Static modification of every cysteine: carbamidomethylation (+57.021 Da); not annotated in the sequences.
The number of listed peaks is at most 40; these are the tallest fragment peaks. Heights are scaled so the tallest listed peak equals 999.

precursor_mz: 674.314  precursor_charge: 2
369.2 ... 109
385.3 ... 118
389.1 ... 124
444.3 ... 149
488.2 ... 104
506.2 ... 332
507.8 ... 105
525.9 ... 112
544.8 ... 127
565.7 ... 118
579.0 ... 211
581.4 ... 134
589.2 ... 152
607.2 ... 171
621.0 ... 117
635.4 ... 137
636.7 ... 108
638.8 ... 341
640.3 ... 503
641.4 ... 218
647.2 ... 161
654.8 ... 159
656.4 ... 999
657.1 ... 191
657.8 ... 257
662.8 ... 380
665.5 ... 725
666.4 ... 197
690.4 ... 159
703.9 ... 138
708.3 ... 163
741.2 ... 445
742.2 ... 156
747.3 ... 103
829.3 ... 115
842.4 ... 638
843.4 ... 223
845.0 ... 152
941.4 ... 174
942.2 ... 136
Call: DGSFVTTPVSHSGG
Reliability: secure, 99%
Mods: none
Chemical formula: C57H86N16O22
Monoisotopic mass: 1346.6103 Da
Backbone bonds with an ion: 6 of 13
Protein's organism: Ceratopteris richardii
Neutral mass: 1346.613 Da
Explained peaks:
- b4-H2O, 389.1
- y5, 444.3
- b5-H2O, 488.2
- b5, 506.2
- y11^2, 544.8
- b6-H2O, 589.2
- b6, 607.2
- y7, 640.3
- y7 M+1, 641.4
- precursor-H2O^2, 665.5
- b7, 708.3
- y8, 741.2
- y8 M+1, 742.2
- y9, 842.4
- y9 M+1, 843.4
- y10, 941.4

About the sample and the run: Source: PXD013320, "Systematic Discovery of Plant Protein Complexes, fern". Sample source (organism): Ceratopteris richardii. Conditions of this sample: run type: fraction series; material: frond extract; extract: native extract, size exclusion chromatography. Peptides were generated by digestion with trypsin. The peptides were measured on Orbitrap Fusion. Fragments were measured at unit resolution, so match them within 0.5 m/z.